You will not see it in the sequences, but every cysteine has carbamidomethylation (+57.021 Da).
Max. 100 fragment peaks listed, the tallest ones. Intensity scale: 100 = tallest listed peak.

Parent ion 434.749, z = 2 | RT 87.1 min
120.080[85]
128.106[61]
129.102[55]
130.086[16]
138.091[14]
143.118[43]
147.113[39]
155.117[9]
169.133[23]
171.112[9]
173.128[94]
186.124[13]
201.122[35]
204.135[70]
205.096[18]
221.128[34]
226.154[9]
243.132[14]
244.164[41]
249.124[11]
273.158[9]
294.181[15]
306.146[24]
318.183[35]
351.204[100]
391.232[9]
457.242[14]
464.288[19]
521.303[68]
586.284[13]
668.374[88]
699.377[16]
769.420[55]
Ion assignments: 147.113 (y1 +K); 204.135 (y2 +G); 351.204 (y3 +F); 464.288 (y4 +L); 521.303 (y5 +G); 668.374 (y6 +F); 769.420 (y7 +T); 201.122 (b2 +VT); 129.102 (y1-18); 130.086 (y1-17); 186.124 (y2-18); 173.128 (a2); 143.118 (internal GL-28); 171.112 (internal GL); 205.096 (internal FG); 221.128 (internal TF-28); 249.124 (internal TF); 306.146 (internal TFG); 318.183 (internal FGL); 120.080 (imm F)
Putative peptide: VTFGLFGK
Match probability: 99%
Other candidates: none in contention
Chemical formula: C43H65N9O10
Matched intensity: 79%
Protein match: Peptidyl-prolyl cis-trans isomerase B (Ppib, P24368)
Taxon: Rattus norvegicus
Neutral mass: 867.483 Da
Order not shown by the fragments: none

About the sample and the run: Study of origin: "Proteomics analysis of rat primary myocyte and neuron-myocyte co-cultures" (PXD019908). Species: Rattus norvegicus. The proteins had been digested by trypsin. Instrument of acquisition: Q Exactive.